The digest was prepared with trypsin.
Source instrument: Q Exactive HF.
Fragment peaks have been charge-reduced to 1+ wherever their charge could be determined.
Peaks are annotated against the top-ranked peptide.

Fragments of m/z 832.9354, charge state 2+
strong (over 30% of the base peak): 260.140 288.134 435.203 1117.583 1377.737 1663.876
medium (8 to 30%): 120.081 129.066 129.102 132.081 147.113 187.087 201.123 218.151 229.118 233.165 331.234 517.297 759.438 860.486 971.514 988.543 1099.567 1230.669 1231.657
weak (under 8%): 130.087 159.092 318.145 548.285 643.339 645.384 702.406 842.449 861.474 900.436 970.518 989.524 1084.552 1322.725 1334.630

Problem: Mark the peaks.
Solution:
288.134 → b2+
260.140 → a2+
1117.583 → y11+
1377.737 → y13+
435.203 → b3+
1230.669 → y12+
759.438 → y8+
860.486 → y9+
218.151 → y2+
129.102 → y1-H2O+
971.514 → y10-NH3+
988.543 → y10+
120.081 → Imm-F
201.123 → y2-NH3+
147.113 → y1+
331.234 → y3+
517.297 → y5+
1099.567 → y11-H2O+
130.087 → y1-NH3+
159.092 → Imm-W
548.285 → b4+
702.406 → y7+
1334.630 → b12+

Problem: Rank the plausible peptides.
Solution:
  TWFLEQTGGKGEIAK: 99%

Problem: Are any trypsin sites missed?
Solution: 1, after K10.

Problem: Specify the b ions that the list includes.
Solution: b2, b3, b4 and b12.

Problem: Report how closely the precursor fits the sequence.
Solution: Since the calculated m/z is 832.9358, the error works out to -0.4 ppm.

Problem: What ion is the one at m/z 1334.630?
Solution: Assignment for m/z 1334.630: b12+, i.e. the first 12 residues (TWFLEQTGGKGE), charge 1+.